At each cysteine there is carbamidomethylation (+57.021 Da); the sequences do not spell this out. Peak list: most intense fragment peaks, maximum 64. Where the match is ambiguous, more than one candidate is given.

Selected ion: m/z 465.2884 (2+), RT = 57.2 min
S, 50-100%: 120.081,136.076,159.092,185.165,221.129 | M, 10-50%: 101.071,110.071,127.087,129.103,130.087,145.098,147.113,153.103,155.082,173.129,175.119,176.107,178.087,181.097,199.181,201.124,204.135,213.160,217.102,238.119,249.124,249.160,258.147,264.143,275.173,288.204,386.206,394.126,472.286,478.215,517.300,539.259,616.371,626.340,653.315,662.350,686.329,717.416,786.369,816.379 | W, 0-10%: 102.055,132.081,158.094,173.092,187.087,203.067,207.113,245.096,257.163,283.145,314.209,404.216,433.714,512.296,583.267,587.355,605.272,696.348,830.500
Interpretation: VLTVLEQK 0.99
Chemical formula: C42H76N10O13 | Share of listed intensity explained: 28% | Bonds covered: 7 of 7 | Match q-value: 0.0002 | Observed mass: 928.562 Da | Residues whose order the peaks leave open: none
Assignments:
147.113: y1
275.173: y2
404.216: y3
517.300: y4
616.371: y5
717.416: y6
830.500: y7
213.160: b2
314.209: b3
129.103: y1-H2O
130.087: y1-NH3
257.163: y2-H2O
258.147: y2-NH3
386.206: y3-H2O
185.165: a2
101.071: imm. Q
102.055: imm. E

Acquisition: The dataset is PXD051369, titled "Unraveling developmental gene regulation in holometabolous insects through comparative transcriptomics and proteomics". The sample is from Bombyx mori. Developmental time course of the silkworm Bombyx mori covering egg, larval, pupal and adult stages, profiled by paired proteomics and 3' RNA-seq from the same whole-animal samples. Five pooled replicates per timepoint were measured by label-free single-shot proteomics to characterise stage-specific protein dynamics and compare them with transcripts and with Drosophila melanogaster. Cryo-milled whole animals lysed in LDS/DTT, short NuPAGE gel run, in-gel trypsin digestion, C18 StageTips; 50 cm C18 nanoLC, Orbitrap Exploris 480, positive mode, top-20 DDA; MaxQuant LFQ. Experimental condition: material: whole animal; time: pupa, day 3 post-pupation; stage: pupa. Proteins were digested with trypsin. Acquired on Orbitrap Exploris 480 with HCD.